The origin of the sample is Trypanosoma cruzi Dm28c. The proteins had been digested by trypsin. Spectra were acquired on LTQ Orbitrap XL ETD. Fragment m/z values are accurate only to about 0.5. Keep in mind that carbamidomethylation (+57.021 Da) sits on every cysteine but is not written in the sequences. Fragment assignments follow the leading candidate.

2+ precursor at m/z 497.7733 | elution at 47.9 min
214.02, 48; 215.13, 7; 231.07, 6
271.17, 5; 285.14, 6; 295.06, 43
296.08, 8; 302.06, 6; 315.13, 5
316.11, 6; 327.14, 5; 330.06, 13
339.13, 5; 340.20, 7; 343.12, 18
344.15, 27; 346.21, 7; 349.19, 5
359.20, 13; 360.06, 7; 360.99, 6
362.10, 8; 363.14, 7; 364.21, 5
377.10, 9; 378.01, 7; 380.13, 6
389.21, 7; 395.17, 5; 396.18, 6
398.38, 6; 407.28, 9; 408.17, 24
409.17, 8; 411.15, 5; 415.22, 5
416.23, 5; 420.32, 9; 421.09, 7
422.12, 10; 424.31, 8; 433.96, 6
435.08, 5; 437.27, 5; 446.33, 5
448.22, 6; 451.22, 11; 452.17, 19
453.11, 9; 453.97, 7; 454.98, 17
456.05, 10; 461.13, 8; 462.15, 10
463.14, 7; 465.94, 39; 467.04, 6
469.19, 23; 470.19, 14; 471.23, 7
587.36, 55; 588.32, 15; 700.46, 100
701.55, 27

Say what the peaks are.
y3+ +ALR (359.20), y5+ +VE (587.36), y6+ +I (700.46), b2+ +FM(ox) (295.06), b3+ +I (408.17), y2-NH3+ (271.17), a3+ (380.13), b3+ iso1 (409.17), y5+ iso1 (588.32), y6+ iso1 (701.55)

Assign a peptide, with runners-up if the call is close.
FM(ox)IVEALR - 98%

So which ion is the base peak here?
At m/z 700.46 the ion is y6+, which denotes the last 6 residues (IVEALR), charge 1+.